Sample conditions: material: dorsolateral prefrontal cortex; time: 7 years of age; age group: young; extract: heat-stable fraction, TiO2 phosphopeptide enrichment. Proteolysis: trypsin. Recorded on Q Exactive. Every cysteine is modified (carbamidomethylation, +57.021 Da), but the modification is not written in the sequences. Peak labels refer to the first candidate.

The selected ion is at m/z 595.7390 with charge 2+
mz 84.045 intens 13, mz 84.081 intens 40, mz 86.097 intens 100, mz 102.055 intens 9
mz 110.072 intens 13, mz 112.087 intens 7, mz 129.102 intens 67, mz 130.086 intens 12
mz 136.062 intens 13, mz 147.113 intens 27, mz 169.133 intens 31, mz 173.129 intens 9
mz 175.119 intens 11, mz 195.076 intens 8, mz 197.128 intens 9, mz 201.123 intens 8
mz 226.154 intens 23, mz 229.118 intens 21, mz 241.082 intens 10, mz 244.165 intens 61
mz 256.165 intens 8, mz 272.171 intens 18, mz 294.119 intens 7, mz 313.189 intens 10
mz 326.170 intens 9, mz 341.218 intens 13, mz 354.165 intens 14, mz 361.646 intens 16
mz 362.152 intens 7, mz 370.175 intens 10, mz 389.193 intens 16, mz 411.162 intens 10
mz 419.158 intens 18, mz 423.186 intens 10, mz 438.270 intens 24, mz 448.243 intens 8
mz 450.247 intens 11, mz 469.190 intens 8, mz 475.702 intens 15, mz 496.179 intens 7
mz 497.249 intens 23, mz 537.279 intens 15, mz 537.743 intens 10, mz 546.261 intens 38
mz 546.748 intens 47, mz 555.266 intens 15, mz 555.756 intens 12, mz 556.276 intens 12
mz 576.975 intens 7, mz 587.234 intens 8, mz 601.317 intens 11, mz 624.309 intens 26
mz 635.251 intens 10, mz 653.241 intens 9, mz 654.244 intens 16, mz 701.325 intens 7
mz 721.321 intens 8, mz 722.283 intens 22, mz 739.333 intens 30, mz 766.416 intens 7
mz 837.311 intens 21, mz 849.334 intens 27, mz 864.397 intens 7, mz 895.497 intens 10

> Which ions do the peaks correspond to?
84.045: a1+, 84.081: immonium K-NH3, 86.097: immonium L/I, 102.055: immonium E, 110.072: immonium H, 129.102: y1-H2O+, 130.086: y1-NH3+, 147.113: y1+, 201.123: int(LD-CO), 226.154: y2-H2O+, 229.118: int(LD), 241.082: b2+, 244.165: y2+, 313.189: y3-H3PO4+, 326.170: a3+, 354.165: b3+, 361.646: y6++, 370.175: y7-H3PO4++, 411.162: y3+, 419.158: y7++, 450.247: y4-H3PO4+, 469.190: b4+, 475.702: y8++, 537.279: y5-H3PO4+, 546.748: precursor-H3PO4++, 624.309: y6-H3PO4+, 635.251: y5+, 722.283: y6+, 739.333: y7-H3PO4+, 837.311: y7+, 849.334: b8-H3PO4+

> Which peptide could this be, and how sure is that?
* (-17.03)-QELDSSHS(+79.97)PK - 0.99

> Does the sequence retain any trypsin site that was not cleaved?
Zero missed sites.

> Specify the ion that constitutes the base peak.
For m/z 86.097, the assignment is immonium L/I: the immonium ion of leucine or isoleucine.